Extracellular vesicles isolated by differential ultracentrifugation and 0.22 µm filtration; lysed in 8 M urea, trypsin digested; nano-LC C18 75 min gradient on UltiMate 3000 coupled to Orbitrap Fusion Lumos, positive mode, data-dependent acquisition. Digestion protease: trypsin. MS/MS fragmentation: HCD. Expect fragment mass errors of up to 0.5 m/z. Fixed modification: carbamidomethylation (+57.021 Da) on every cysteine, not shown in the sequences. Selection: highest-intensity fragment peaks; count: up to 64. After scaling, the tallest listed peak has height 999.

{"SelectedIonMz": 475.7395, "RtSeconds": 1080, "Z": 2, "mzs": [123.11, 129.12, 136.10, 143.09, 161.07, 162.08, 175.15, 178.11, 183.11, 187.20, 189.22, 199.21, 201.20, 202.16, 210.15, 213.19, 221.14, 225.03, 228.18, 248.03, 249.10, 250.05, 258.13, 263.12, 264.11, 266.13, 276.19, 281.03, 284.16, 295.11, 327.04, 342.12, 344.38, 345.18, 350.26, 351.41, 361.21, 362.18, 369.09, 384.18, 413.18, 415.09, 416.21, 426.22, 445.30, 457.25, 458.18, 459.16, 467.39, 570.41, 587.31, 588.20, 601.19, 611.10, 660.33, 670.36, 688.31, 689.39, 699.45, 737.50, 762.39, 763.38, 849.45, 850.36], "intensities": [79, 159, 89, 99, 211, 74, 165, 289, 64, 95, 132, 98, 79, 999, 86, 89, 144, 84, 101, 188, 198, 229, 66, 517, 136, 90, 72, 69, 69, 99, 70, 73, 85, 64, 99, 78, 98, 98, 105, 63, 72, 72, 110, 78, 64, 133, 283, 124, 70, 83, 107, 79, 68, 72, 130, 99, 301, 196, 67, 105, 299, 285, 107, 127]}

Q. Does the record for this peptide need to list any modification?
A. Nope.

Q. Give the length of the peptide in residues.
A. Number of residues: 9.

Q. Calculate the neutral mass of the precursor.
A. Neutral mass: 949.464 Da; formula: (m/z − 1.00728) × 2.

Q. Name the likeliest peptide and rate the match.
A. TSGQRASPF
ID confidence: highly likely

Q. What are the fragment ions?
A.
  161.07 a2
  189.22 b2
  228.18 b3-18
  263.12 y2
  350.26 y3
  601.19 b6
  660.33 a7
  670.36 b7-18
  688.31 b7
  762.39 y7
  849.45 y8

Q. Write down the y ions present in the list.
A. y2, y3, y7 and y8.